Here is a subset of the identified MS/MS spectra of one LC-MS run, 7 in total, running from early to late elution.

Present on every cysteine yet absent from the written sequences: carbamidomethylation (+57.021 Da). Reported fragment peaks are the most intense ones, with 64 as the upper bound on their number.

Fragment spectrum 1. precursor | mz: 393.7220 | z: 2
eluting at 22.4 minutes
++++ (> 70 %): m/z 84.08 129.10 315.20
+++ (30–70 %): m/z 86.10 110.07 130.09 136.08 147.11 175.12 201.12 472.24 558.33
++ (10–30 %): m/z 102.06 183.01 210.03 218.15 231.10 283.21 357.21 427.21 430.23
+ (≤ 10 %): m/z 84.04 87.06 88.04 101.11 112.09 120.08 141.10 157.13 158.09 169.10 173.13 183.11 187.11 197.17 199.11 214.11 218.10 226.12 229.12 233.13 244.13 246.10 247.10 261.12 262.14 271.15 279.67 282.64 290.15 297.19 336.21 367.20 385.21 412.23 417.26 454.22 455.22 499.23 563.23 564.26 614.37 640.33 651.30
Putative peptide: DLKDPAK (0.99)
PTMs: none; Neutral mass: 785.429 Da
Annotation: immonium K-NH3 84.08 | immonium L/I 86.10 | a1 88.04 | immonium K 101.11 | y1-H2O 129.10 | y1-NH3 130.09 | int PA-CO 141.10 | y1 147.11 | int PA 169.10 | a2 201.12 | y2 218.15 | b2 229.12 | int KD 244.13 | y5-NH3++ 271.15 | y5++ 279.67 | y3-H2O 297.19 | y3 315.20 | y6++ 336.21 | b3 357.21 | prec-NH3++ 385.21 | y4 430.23 | b4-NH3 455.22 | b4 472.24 | y5 558.33 | b6 640.33

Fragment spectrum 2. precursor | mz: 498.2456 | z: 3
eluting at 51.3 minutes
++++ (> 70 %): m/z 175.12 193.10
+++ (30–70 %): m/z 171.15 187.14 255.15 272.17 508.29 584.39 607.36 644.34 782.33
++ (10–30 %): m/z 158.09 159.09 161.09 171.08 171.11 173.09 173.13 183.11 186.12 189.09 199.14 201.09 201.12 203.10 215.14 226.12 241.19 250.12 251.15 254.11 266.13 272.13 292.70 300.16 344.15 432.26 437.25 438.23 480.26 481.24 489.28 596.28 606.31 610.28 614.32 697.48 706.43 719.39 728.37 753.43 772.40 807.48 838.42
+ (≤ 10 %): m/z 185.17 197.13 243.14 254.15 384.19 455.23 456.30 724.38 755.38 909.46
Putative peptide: GYYSLHQPDGSIR (0.90)
PTMs: none; Neutral mass: 1491.715 Da
Annotation: y1-NH3 158.09 | y1 175.12 | a2 193.10 | y4 432.26 | y8++ 455.23 | y6 644.34 | y7-NH3 755.38 | y7 772.40 | y8 909.46

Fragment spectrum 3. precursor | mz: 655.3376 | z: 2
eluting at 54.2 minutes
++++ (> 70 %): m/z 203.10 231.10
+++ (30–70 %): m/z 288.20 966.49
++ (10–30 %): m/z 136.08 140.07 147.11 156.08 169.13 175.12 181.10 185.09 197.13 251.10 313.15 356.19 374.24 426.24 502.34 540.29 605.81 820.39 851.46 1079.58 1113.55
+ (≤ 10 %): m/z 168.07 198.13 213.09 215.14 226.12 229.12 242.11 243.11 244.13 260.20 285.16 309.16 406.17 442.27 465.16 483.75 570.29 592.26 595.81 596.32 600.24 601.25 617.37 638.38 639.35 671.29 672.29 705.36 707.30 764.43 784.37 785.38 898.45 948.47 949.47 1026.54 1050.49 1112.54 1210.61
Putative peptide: TEIDSFDKNLK (0.99)
PTMs: none; Neutral mass: 1308.661 Da
Annotation: y1 147.11 | a2 203.10 | b2-H2O 213.09 | int ID 229.12 | b2 231.10 | y2 260.20 | y3 374.24 | y7++ 426.24 | int DSFD 465.16 | y8++ 483.75 | y4 502.34 | y9++ 540.29 | y10-H2O++ 595.81 | y5 617.37 | y6 764.43 | y7 851.46 | y8-H2O 948.47 | y8-NH3 949.47 | y8 966.49 | y9 1079.58

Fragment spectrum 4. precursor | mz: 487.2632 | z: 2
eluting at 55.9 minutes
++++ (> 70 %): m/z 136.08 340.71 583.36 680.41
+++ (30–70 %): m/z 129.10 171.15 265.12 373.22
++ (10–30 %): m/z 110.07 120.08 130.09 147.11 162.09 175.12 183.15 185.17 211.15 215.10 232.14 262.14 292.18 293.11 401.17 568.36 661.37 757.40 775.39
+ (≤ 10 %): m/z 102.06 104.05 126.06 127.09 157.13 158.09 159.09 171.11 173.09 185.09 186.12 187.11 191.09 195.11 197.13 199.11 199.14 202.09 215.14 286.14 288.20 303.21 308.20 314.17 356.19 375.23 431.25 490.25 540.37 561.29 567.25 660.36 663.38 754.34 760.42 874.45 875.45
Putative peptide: VVDVADIDK (0.99)
PTMs: none; Neutral mass: 972.512 Da
Annotation: y1-H2O 129.10 | y1-NH3 130.09 | y1 147.11 | a2 171.15 | b2 199.14 | y2 262.14 | b3 314.17 | y3 375.23 | y4 490.25 | y5 561.29 | y6 660.36 | y7 775.39 | y8 874.45

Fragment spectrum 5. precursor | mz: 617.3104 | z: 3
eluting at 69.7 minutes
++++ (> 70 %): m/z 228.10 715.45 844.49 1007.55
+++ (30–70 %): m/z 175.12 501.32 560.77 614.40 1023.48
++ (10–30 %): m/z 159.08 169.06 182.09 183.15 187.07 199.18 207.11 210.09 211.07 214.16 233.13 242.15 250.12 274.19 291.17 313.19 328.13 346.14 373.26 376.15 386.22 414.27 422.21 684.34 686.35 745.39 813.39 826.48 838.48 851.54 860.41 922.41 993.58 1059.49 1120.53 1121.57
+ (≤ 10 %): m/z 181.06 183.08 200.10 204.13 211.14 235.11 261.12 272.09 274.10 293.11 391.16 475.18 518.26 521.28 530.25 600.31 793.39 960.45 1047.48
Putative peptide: IDKTFSVHENLFEDR (0.90)
PTMs: none; Neutral mass: 1848.909 Da
Annotation: y1 175.12 | y8++ 530.25 | y6 793.39 | y14-NH3++ 860.41 | y8 1059.49
Probable second peptide in the scan: LPYDNLDEVR/2 at m/z 617.31, with b2 211.14 | y2 274.19 | y4 518.26 | y6 745.39 | y8 1023.48 | y9 1120.53

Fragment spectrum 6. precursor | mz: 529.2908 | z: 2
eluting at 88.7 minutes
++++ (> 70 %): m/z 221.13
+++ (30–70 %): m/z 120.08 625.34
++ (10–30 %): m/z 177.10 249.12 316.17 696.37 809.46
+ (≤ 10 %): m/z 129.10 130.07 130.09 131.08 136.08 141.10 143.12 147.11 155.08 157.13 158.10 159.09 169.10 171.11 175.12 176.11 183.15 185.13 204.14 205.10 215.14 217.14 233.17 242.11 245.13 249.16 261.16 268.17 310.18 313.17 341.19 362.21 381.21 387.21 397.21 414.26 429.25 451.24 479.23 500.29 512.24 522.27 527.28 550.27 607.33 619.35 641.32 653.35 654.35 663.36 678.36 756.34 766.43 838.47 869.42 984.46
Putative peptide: TFIAPFAYK (0.99)
PTMs: none; Neutral mass: 1056.567 Da
Annotation: immonium F 120.08 | y1-H2O 129.10 | y1-NH3 130.09 | immonium Y 136.08 | int AP-CO 141.10 | y1 147.11 | int IA-CO 157.13 | int AP 169.10 | int IA 185.13 | int PF-CO 217.14 | a2 221.13 | int FI-CO 233.17 | int PF 245.13 | b2 249.12 | int FI 261.16 | y2 310.18 | y5++ 313.17 | int APF 316.17 | b3 362.21 | y3 381.21 | int APFA 387.21 | int FIAP 429.25 | int PFAY 479.23 | y5 625.34 | y6 696.37 | y7 809.46

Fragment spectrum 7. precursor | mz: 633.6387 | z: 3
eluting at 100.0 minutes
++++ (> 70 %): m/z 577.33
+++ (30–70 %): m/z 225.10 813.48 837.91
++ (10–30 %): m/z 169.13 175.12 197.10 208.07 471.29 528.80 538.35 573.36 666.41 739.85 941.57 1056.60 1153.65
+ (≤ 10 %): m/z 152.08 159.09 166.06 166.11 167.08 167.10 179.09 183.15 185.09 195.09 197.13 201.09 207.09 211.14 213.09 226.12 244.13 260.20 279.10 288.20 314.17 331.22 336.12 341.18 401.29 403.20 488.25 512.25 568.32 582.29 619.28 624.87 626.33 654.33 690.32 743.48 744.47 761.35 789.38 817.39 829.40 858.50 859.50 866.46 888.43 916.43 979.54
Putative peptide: SHPVWEMVMNELDRR (0.90)
PTMs: none; Neutral mass: 1897.894 Da
Annotation: immonium W 159.09 | y2++ 166.11 | y1 175.12 | a2 197.10 | b2-H2O 207.09 | b2 225.10 | y2 331.22 | int PVWE 512.25 | y9++ 582.29 | y11++ 739.85 | y12++ 789.38 | y13-NH3++ 829.40 | y13++ 837.91 | y7-NH3 916.43

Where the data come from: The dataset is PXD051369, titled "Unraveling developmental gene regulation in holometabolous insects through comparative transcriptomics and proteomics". The sample comes from Bombyx mori. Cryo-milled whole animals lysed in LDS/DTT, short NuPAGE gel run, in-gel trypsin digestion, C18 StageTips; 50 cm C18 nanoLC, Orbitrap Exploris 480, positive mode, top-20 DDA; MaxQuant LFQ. Sample details: material: whole animal; time: pupa, day 3 post-pupation; stage: pupa. The protease used was trypsin. These are HCD spectra acquired on Orbitrap Exploris 480.